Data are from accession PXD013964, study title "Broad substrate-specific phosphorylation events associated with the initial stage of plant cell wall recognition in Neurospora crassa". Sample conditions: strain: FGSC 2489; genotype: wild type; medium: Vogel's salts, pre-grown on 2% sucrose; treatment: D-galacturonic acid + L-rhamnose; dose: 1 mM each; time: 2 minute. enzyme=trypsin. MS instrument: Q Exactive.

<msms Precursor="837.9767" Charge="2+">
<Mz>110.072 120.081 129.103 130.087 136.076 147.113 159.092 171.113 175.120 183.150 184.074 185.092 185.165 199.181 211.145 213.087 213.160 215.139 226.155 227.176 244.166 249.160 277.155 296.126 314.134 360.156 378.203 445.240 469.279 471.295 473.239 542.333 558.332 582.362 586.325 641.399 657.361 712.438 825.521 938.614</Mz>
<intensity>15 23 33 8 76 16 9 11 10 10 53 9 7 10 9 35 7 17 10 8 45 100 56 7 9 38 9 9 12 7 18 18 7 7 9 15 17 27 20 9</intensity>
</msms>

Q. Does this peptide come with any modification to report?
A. No.

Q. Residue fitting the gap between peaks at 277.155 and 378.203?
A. The separation is 101.048, consistent with threonine (T) at residue mass 101.048.

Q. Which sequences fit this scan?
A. YLTPDFLLAVANLPK, probability 0.99

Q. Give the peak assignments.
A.
m/z 120.081: Imm-F
m/z 129.103: y1-H2O
m/z 130.087: y1-NH3
m/z 136.076: Imm-Y
m/z 147.113: y1
m/z 171.113: AV internal
m/z 183.150: LP-CO internal
m/z 185.092: PD-CO internal
m/z 199.181: LL-CO internal
m/z 211.145: LP internal
m/z 213.087: PD internal
m/z 215.139: LT internal
m/z 226.155: y2-H2O
m/z 227.176: LL internal
m/z 244.166: y2
m/z 249.160: a2
m/z 277.155: b2
m/z 296.126: TPD-H2O internal
m/z 314.134: TPD internal
m/z 360.156: PDF internal
m/z 378.203: b3
m/z 471.295: y4
m/z 473.239: PDFL internal
m/z 542.333: y5
m/z 586.325: PDFLL internal
m/z 641.399: y6
m/z 657.361: PDFLLA internal
m/z 712.438: y7
m/z 825.521: y8
m/z 938.614: y9